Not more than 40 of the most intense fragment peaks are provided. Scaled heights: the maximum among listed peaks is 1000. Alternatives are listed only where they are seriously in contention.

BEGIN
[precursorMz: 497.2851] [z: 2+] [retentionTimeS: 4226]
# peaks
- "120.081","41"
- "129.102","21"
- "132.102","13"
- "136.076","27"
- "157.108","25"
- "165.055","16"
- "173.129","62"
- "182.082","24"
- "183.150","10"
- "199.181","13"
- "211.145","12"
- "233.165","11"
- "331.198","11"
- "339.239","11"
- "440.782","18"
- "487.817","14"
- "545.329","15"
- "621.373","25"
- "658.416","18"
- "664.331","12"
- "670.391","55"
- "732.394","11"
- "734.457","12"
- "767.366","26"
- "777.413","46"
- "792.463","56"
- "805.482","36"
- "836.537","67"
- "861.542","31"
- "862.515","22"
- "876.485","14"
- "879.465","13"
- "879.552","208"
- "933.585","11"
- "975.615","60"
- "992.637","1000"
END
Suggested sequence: TSFLTISPK, probability 0.90
Modified residues: none
Precursor error: +1.4 ppm
Explained intensity: 7%
Bond coverage: 4 of 8
Protein: Major facilitator superfamily domain-containing protein 6 (MFSD6, Q6ZSS7)
Protein's organism: Homo sapiens
Measured neutral mass: 992.556 Da
Residues the ladder does not order: T1-S2, T5-I6, S7-K9
Annotation: {"120.081": "Imm-F", "805.482": "y7", "129.102": "y1-H2O", "658.416": "y6", "545.329": "y5", "331.198": "y3", "732.394": "b7-H2O"}

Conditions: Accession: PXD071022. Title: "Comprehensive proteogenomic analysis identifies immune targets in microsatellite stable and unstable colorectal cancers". The sample analysed here came from Homo sapiens. Recorded for this sample: material: primary tumor tissue (colon); clinical group: colorectal adenocarcinoma; extract: HLA class I peptides (W6/32 immunoprecipitation). Enzyme: none (no digestion step). Run on Orbitrap Ascend.